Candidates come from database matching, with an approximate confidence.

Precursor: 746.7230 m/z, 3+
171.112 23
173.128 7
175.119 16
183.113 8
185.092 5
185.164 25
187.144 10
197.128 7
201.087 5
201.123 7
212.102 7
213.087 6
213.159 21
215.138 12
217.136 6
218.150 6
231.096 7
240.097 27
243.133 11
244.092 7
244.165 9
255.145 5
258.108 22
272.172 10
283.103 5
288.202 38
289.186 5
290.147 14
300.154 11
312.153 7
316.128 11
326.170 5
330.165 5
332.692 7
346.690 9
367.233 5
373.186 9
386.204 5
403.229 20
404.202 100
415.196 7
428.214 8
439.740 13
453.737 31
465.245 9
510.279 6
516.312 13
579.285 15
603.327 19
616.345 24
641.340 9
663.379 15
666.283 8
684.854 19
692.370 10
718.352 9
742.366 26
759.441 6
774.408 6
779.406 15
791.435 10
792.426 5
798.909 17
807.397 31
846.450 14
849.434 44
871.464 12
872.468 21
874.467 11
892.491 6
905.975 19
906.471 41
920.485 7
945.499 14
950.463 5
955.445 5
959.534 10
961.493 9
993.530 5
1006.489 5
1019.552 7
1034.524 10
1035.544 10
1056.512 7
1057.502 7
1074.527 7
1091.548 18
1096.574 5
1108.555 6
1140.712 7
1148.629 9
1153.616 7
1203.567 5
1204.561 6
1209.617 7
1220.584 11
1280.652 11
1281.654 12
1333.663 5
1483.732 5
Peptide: GIEQITLDSGAGHLKDSIMPR (secure)
Mass error: -0.1 ppm
Explained intensity: 28%
Protein: Argininosuccinate synthase (argG, Q5LWG3)
Location: 292-312
Organism: Ruegeria pomeroyi
Residues the ladder does not order: G1-I2, G10-A11, G12-H13, S17-M19
Assignments: 171.112: b2, 175.119: y1, 255.145: y2-NH3, 272.172: y2, 300.154: b3, 312.153: int(TLD-H2O), 330.165: int(TLD), 428.214: b4, 603.327: y5, 641.340: y12 2+, 684.854: y13 2+, 718.352: y6, 742.366: y14 2+, 798.909: y15 2+, 846.450: y7, 849.434: y16 2+, 905.975: y17 2+, 906.471: y17 2+ isotope, 959.534: y8, 961.493: y18-NH3 2+, 1034.524: y19 2+, 1153.616: y10, 1483.732: y14

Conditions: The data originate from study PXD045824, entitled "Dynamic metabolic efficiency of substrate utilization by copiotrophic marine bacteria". Species in the dataset: Alteromonas macleodii and Ruegeria pomeroyi DSS-3. Experimental condition: strain: DSS-3; material: cells; medium: glucose + acetate. Protease: trypsin. Analysis was carried out on Orbitrap Fusion.